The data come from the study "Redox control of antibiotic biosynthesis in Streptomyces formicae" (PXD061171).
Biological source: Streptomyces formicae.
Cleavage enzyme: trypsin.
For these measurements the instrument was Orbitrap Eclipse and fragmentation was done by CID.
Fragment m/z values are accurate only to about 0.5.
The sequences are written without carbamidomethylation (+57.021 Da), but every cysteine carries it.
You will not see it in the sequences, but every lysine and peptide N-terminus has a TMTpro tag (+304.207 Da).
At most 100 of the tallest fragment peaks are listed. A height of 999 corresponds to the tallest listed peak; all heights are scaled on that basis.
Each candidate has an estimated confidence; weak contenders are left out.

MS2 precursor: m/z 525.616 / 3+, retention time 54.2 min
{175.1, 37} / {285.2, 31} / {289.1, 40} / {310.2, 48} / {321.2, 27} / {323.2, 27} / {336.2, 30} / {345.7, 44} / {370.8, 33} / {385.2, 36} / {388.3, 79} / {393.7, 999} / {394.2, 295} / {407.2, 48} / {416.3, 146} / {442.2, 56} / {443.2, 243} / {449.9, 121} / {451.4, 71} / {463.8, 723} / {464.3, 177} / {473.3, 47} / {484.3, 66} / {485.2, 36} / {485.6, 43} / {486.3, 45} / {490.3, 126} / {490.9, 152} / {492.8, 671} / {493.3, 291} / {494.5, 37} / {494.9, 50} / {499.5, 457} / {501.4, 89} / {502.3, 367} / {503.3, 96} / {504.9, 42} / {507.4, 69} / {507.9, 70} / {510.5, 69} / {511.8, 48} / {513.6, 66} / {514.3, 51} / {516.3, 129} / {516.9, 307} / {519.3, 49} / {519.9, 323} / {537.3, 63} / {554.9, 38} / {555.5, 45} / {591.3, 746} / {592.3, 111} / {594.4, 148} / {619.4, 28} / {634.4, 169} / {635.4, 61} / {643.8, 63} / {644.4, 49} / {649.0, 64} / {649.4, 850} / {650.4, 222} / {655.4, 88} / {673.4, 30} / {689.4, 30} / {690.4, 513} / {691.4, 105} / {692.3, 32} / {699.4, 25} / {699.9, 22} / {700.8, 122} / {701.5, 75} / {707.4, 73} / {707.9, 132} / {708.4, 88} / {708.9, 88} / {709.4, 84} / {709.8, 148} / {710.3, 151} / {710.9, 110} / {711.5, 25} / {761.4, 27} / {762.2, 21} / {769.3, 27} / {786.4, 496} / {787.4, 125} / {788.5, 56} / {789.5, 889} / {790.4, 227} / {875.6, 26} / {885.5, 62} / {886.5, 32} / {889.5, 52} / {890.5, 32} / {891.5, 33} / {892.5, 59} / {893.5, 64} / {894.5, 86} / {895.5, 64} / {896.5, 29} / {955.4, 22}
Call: NGDVVHFNVNR [0.99]
Matched intensity: 59%
Taxon: Streptomyces formicae
Order taken from the database: N1-D3
Peak identities: y1+ at 175.1, y2+ at 289.1, y3+ at 388.3, y6++ at 393.7, y7++ at 443.2, b6++ at 463.8, y8++ at 492.8, y4+ at 502.3, y4+ isotope at 503.3, prec-H2O+++ at 519.9, b7++ at 537.3, b3+ at 591.3, b3+ isotope at 592.3, b8++ at 594.4, b9++ at 643.8, y5+ at 649.4, y5+ isotope at 650.4, b4-NH3+ at 673.4, b4+ at 690.4, b4+ isotope at 691.4, b10++ at 700.8, y6+ at 786.4, y6+ isotope at 787.4, b5+ at 789.5, b5+ isotope at 790.4, y7+ at 885.5, y7+ isotope at 886.5